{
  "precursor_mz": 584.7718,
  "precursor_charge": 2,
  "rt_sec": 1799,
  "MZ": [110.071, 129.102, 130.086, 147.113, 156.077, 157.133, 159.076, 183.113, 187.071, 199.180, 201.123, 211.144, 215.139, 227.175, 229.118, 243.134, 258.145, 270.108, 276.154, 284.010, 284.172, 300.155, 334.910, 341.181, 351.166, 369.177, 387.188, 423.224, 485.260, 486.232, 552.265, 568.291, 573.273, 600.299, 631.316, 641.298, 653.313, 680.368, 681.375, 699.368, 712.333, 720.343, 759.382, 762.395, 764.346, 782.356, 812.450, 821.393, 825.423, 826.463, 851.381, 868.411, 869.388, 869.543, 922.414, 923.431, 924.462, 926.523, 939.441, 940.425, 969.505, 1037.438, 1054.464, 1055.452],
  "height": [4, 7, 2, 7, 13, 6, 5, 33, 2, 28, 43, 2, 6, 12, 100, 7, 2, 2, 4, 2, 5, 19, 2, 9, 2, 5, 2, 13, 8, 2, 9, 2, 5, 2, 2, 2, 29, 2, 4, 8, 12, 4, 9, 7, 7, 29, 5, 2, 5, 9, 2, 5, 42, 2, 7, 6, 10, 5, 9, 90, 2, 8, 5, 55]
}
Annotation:
mz,ion
129.102,y_1-H2O
130.086,y_1-NH3
147.113,y_1
159.076,int AS
187.071,int DA
201.123,a_2
229.118,b_2
258.145,y_2-H2O
276.154,y_2
300.155,b_3
369.177,b_4-H2O
387.188,b_4
423.224,y_3
552.265,y_4
653.313,y_5
764.346,y_6-H2O
782.356,y_6
851.381,y_7-H2O
869.388,y_7
922.414,y_8-H2O
940.425,y_8
1037.438,y_9-H2O
1055.452,y_9
Hits:
* IDASQ[Deamidated]TEFEK: 0.99
Mods: deamidation on Q5 | Bond coverage: 9 of 9 | Source protein: Protein transport protein Sec31A (SEC31A, O94979) | Protein's organism: Homo sapiens | Observed mass: 1167.529 Da

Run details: The sample comes from Homo sapiens. Digestion protease: trypsin. Acquired with HCD fragmentation.